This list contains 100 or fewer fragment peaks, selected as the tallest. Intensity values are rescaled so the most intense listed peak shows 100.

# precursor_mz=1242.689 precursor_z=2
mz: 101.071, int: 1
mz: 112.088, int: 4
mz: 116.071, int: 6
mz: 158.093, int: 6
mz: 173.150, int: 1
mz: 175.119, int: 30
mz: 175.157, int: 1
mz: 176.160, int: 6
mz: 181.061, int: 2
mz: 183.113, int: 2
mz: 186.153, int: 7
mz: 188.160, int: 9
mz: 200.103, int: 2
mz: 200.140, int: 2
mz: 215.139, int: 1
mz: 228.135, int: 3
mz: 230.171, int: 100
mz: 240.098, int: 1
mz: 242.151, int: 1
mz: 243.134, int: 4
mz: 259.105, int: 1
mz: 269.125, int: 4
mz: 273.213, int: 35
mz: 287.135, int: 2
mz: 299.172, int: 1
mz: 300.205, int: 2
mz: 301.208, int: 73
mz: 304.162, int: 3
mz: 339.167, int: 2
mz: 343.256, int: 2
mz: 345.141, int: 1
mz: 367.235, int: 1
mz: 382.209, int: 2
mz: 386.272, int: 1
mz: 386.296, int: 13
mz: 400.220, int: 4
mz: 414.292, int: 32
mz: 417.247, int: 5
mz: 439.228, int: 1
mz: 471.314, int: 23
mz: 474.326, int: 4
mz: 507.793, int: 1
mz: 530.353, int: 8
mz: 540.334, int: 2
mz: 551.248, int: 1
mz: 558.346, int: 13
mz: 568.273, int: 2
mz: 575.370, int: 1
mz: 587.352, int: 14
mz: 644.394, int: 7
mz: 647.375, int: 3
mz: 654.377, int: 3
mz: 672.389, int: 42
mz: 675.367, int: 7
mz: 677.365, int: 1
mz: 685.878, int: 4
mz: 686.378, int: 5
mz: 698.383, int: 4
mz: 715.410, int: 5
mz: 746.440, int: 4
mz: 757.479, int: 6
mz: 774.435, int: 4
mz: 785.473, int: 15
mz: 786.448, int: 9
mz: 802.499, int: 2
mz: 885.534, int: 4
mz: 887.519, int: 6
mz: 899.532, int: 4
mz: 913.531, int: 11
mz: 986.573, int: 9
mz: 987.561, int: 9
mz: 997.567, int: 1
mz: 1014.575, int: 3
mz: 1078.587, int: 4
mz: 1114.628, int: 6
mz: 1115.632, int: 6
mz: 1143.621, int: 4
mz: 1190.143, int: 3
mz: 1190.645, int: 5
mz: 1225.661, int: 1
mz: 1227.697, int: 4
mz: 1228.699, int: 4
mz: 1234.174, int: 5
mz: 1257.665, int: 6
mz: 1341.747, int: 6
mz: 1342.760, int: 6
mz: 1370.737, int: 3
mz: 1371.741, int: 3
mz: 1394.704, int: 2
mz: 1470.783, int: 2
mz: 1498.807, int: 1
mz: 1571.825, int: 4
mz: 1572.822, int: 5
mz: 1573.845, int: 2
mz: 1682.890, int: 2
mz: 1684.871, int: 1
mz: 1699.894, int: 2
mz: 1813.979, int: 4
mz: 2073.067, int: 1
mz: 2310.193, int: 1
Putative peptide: (tmt)-ALGSNLQTENLQSLAQGLLER (prob. 99%)
Mods: a TMT 6/10/11-plex tag on the N-terminus | Monoisotopic mass: 2483.3547 Da | Bond coverage: 19 of 20 | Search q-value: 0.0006 | Taxon: Mus musculus
Fragment ions:
- 230.171: whole tag
- 301.208: b1
- 672.389: b5
- 273.213: a1
- 414.292: b2
- 175.119: y1
- 471.314: b3
- 785.473: b6
- 587.352: y5
- 558.346: b4
- 386.296: a2
- 913.531: b7
- 986.573: y9
- 786.448: y7
- 530.353: a4
- 644.394: a5
- 1342.760: a11
- 757.479: a6
- 1115.632: a9
- 1257.665: b10
- 158.093: y1-17
- 1341.747: y12
- 1114.628: y10
- 715.410: y6
- 417.247: y3
- 1234.174: precursor-17(2+)
- 899.532: y8
- 243.134: LE internal
- 1228.699: y11 iso1
- 698.383: y6-17
- 885.534: a7
- 112.088: immonium R-17
- 1143.621: b9
- 400.220: y3-17
- 1227.697: y11
- 654.377: b5-18
- 304.162: y2
- 1371.741: b11 iso1
- 1370.737: b11
- 1014.575: b8
- 228.135: NL internal
- 200.103: AQ internal
- 287.135: y2-17
- 540.334: b4-18
- 200.140: NL-28 internal
- 1470.783: y13
- 1699.894: y15
- 259.105: GSN internal
- 215.139: LE-28 internal
- 101.071: immonium Q
- 345.141: TEN internal
- 1498.807: b12
- 299.172: QGL internal
- 242.151: LQ internal

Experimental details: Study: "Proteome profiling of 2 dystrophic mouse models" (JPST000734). Sample organism: Mus musculus. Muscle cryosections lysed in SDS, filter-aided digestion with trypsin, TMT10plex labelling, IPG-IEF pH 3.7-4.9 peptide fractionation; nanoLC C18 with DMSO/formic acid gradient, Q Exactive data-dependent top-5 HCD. Conditions of this sample: strain: C57BL/6 background; material: tibialis anterior muscle; health: mixed: healthy and Duchenne muscular dystrophy models; time: 80 weeks of age; multiplexed genotypes: wild type, mdx, mdx52 (3 mice each); fraction: IEF fraction 56. Peptides were generated by digestion with trypsin. Acquisition details: instrument Q Exactive, fragmentation HCD.